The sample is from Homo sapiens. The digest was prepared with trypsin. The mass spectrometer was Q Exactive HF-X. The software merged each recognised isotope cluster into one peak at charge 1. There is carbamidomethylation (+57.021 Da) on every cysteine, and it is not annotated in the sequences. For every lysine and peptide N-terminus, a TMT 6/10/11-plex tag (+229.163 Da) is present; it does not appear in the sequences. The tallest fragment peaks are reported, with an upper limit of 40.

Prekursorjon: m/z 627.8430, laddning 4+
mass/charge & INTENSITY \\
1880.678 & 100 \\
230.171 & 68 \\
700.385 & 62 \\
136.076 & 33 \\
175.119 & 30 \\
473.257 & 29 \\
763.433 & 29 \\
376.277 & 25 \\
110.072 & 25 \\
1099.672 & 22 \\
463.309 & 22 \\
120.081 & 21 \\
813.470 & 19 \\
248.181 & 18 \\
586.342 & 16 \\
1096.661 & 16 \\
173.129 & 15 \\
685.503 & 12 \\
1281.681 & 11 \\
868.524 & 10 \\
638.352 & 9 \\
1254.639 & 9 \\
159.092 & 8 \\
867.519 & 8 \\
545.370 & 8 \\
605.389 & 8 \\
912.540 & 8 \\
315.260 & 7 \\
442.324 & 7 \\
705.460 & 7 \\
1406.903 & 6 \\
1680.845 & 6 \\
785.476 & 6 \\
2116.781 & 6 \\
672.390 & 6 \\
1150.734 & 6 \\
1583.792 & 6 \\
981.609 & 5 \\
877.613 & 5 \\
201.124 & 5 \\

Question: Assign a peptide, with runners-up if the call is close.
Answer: {"GADLNLVDSLGYNALHYSK": "99%"}

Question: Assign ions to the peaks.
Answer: 230.17 [tag ion] | 700.39 [b5] | 136.08 [immonium Y] | 473.26 [b3] | 763.43 [y4] | 376.28 [y1] | 110.07 [immonium H] | 463.31 [y2] | 813.47 [b6] | 586.34 [b4] | 1281.68 [y9] | 912.54 [b7] | 785.48 [a6] | 672.39 [a5]

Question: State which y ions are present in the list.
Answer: y1, y2, y4 and y9.

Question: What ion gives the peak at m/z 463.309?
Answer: m/z 463.309 is y2: the last 2 residues (SK), charge 1+.

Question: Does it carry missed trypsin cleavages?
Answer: Missed cleavages: none.